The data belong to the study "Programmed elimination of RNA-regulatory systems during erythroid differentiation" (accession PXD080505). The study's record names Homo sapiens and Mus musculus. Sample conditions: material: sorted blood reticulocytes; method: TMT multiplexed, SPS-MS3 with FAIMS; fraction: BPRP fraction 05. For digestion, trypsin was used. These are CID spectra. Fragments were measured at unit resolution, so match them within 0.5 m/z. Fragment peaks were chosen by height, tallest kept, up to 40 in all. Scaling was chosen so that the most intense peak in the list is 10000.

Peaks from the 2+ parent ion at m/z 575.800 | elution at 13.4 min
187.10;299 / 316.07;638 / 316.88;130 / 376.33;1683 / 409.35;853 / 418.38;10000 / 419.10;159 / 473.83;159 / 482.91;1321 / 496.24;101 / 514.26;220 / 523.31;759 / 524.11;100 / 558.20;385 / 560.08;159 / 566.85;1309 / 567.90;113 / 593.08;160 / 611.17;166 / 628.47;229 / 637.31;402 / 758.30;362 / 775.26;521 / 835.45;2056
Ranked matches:
1) DAEPTNFK(+229.16) (99%)
PTMs: a TMT 6/10/11-plex tag on K8 | Chemical formula: C48[13C]4H80N11[15N]O17 | Calculated mass: 1149.5869 Da | Explained intensity: 92% | Cleavages seen: 5 of 7 | Protein match: Condensin complex subunit 2 (Ncaph, Q8C156) | Protein's organism: Mus musculus | Neutral mass: 1149.585 Da | Stretches of unproven order: D1-A2, P4-T5
Peak assignments:
187.10;299 <b2> / 316.07;638 <b3> / 316.88;130 <unknown> / 376.33;1683 <y1> / 409.35;853 <y5-H2O²⁺> / 418.38;10000 <y5²⁺> / 419.10;159 <unknown> / 473.83;159 <unknown> / 482.91;1321 <y6²⁺> / 496.24;101 <unknown> / 514.26;220 <b5> / 523.31;759 <y2> / 524.11;100 <unknown> / 558.20;385 <unknown> / 560.08;159 <unknown> / 566.85;1309 <parent-H2O²⁺> / 567.90;113 <unknown> / 593.08;160 <unknown> / 611.17;166 <b6-NH3> / 628.47;229 <unknown> / 637.31;402 <y3> / 758.30;362 <b7-NH3> / 775.26;521 <b7> / 835.45;2056 <y5>